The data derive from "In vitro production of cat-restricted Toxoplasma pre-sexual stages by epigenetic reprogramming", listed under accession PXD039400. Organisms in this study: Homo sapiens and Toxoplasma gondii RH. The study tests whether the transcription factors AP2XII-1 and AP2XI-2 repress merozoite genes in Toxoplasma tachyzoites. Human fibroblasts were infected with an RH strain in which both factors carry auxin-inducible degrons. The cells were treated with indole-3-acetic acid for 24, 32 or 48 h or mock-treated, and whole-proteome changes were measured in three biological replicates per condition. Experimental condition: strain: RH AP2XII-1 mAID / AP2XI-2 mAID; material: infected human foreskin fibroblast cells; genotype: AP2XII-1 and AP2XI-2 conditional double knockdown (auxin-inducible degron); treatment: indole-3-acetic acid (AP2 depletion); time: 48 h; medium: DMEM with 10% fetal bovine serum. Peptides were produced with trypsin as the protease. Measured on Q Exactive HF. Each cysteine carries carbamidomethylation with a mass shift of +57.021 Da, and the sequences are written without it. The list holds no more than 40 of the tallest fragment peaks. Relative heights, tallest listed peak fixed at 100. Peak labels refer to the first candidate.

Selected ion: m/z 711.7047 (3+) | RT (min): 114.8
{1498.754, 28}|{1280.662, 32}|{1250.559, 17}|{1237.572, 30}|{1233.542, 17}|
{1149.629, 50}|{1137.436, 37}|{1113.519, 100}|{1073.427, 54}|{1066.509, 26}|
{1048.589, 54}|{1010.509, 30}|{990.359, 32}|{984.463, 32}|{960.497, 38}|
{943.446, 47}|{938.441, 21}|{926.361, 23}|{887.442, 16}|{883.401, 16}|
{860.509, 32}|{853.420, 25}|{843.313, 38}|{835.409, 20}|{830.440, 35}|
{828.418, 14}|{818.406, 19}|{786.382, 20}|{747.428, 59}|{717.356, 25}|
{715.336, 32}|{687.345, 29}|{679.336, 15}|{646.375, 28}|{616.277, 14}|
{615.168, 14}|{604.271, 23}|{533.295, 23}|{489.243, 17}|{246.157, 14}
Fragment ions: 533.295 = y4 | 646.375 = y5 | 747.428 = y6 | 860.509 = y7 | 1048.589 = y9 | 1149.629 = y10 | 1280.662 = y11 | 1498.754 = y13 | 818.406 = y14(2+) | 1010.509 = y18(2+) | 853.420 = b8 | 984.463 = b9 | 835.409 = b8-H2O
Assignment: IAALEHSMMTSTLTLKEEK (very strong, 99%)
Calculated monoisotopic mass: 2132.0857 Da; Precursor mass error: +3.1 ppm; Share of listed intensity explained: 36%; Bond coverage: 10 of 18